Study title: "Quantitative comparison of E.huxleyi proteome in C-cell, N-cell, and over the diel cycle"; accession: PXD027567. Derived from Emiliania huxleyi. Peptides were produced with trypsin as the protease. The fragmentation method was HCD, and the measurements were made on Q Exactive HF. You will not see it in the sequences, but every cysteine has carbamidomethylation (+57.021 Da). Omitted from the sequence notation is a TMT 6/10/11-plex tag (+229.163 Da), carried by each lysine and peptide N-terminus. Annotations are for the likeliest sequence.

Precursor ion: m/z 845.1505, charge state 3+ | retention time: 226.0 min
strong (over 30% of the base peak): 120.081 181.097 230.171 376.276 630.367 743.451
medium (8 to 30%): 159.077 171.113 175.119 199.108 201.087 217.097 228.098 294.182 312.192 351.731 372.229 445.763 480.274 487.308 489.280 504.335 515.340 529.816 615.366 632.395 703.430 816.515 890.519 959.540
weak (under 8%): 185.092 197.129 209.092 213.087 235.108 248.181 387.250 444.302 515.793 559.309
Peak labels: 376.276 -> y1 +K; 504.335 -> y2 +Q; 632.395 -> y3 +Q; 703.430 -> y4 +A; 816.515 -> y5 +L; 444.302 -> b2 +TL; 515.340 -> b3 +A; 630.367 -> b4 +D; 743.451 -> b5 +I; 890.519 -> b6 +F; 487.308 -> y2-NH3; 615.366 -> y3-NH3; 959.540 -> b7-H2O; 159.077 -> int(SA); 171.113 -> int(PT-CO); 181.097 -> int(PT-H2O); 199.108 -> int(PT); 201.087 -> int(AE); 217.097 -> int(FS-H2O); 235.108 -> int(FS); 294.182 -> int(PTL-H2O); 312.192 -> int(PTL); 120.081 -> immonium F; 230.171 -> cleaved tag
Likeliest peptide: TLADIFSASAAEPTLLAQQK
Match confidence: firm
Modified residues: only the fixed ones; Calculated mass: 2532.4205 Da; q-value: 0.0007; Protein: Uncharacterized protein (EMIHUDRAFT_98480, R1FPX8); Protein's organism: Emiliania huxleyi; Neutral mass: 2532.430 Da; Residues the ladder does not order: T1-L2, S7-L15